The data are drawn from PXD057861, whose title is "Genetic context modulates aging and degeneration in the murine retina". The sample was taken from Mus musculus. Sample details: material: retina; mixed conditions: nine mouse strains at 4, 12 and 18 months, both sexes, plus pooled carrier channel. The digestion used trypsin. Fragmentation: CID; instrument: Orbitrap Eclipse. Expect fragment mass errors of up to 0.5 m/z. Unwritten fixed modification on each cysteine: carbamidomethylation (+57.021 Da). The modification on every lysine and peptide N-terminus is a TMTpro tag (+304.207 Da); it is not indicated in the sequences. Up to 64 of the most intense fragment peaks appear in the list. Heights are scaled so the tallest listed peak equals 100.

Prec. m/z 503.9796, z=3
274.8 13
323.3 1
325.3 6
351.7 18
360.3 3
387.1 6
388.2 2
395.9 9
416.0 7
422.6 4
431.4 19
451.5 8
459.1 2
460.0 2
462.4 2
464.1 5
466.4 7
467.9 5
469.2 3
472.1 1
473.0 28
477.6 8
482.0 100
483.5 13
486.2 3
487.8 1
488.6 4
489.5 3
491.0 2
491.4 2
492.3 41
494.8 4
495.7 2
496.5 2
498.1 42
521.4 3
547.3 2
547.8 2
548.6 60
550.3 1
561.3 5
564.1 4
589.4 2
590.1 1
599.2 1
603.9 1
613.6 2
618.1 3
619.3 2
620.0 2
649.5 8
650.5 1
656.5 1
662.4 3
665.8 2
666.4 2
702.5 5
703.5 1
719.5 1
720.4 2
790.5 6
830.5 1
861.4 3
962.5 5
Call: SQQAAAVVK (75%)
Neutral mass: 1508.917 Da
Fragment assignments:
274.8 13 unassigned
323.3 1 unassigned
325.3 6 unassigned
351.7 18 unassigned
360.3 3 b4++
387.1 6 unassigned
388.2 2 unassigned
395.9 9 b5++
416.0 7 unassigned
422.6 4 unassigned
431.4 19 b6++
451.5 8 y1
459.1 2 unassigned
460.0 2 unassigned
462.4 2 unassigned
464.1 5 unassigned
466.4 7 unassigned
467.9 5 unassigned
469.2 3 unassigned
472.1 1 unassigned
473.0 28 unassigned
477.6 8 unassigned
482.0 100 unassigned
483.5 13 unassigned
486.2 3 unassigned
487.8 1 unassigned
488.6 4 unassigned
489.5 3 unassigned
491.0 2 unassigned
491.4 2 unassigned
492.3 41 a2
494.8 4 unassigned
495.7 2 unassigned
496.5 2 unassigned
498.1 42 p-H2O+++
521.4 3 unassigned
547.3 2 unassigned
547.8 2 unassigned
548.6 60 unassigned
550.3 1 unassigned
561.3 5 unassigned
564.1 4 unassigned
589.4 2 unassigned
590.1 1 unassigned
599.2 1 unassigned
603.9 1 unassigned
613.6 2 unassigned
618.1 3 unassigned
619.3 2 unassigned
620.0 2 unassigned
649.5 8 y3
650.5 1 y3 M+1
656.5 1 unassigned
662.4 3 unassigned
665.8 2 unassigned
666.4 2 unassigned
702.5 5 unassigned
703.5 1 unassigned
719.5 1 unassigned
720.4 2 unassigned
790.5 6 b5
830.5 1 unassigned
861.4 3 b6
962.5 5 unassigned